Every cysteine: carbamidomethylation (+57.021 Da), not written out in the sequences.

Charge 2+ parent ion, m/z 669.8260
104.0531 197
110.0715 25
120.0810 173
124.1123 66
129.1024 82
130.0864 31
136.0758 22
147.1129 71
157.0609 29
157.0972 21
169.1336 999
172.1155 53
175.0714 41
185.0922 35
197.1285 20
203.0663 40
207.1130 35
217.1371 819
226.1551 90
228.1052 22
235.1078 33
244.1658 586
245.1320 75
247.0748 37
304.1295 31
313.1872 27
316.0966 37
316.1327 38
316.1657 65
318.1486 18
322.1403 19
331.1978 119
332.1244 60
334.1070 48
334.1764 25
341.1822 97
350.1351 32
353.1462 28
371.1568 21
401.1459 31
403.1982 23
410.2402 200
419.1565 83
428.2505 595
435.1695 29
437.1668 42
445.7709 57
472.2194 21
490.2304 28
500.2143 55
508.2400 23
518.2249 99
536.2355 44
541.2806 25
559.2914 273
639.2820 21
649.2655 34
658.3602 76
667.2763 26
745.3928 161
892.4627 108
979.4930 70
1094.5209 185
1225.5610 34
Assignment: IMN(+0.98)SFSVMPSPK 99%
PTMs: deamidation on N3
Mass error: +1.1 ppm
Share of listed intensity explained: 70%
Organism: Homo sapiens
Precursor neutral mass: 1337.637 Da
Interpreted peaks: 147.1129 = y1+ | 244.1658 = y2+ | 331.1978 = y3+ | 428.2505 = y4+ | 559.2914 = y5+ | 658.3602 = y6+ | 745.3928 = y7+ | 892.4627 = y8+ | 979.4930 = y9+ | 1094.5209 = y10+ | 1225.5610 = y11+ | 245.1320 = b2+ | 129.1024 = y1-H2O+ | 130.0864 = y1-NH3+ | 226.1551 = y2-H2O+ | 313.1872 = y3-H2O+ | 410.2402 = y4-H2O+ | 541.2806 = y5-H2O+ | 217.1371 = a2+ | 157.0972 = internal PS-CO | 175.0714 = internal N(+0.98)S-CO | 185.0922 = internal PS | 203.0663 = internal N(+0.98)S | 207.1130 = internal SF-CO | 235.1078 = internal SF | 247.0748 = internal MN(+0.98) | 304.1295 = internal SFS-H2O | 316.0966 = internal MN(+0.98)S-H2O | 316.1327 = internal MPS | 316.1657 = internal FSV-H2O | 318.1486 = internal SVM | 322.1403 = internal SFS | 332.1244 = internal N(+0.98)SF-H2O | 334.1070 = internal MN(+0.98)S | 334.1764 = internal FSV | 350.1351 = internal N(+0.98)SF | 437.1668 = internal N(+0.98)SFS | 104.0531 = imm(M) | 120.0810 = imm(F)

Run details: Organism(s): Homo sapiens. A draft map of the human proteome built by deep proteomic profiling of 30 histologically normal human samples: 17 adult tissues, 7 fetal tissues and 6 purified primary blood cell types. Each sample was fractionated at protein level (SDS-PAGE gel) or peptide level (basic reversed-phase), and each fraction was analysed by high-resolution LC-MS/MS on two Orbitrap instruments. Sample conditions: clinical group: histologically normal; time: adult; material: platelets; extract: basic reversed-phase peptide fractionation; method: basic reversed-phase fractionation, LTQ Orbitrap Velos; fraction: 02. Protein cleavage by trypsin. Acquired with HCD fragmentation.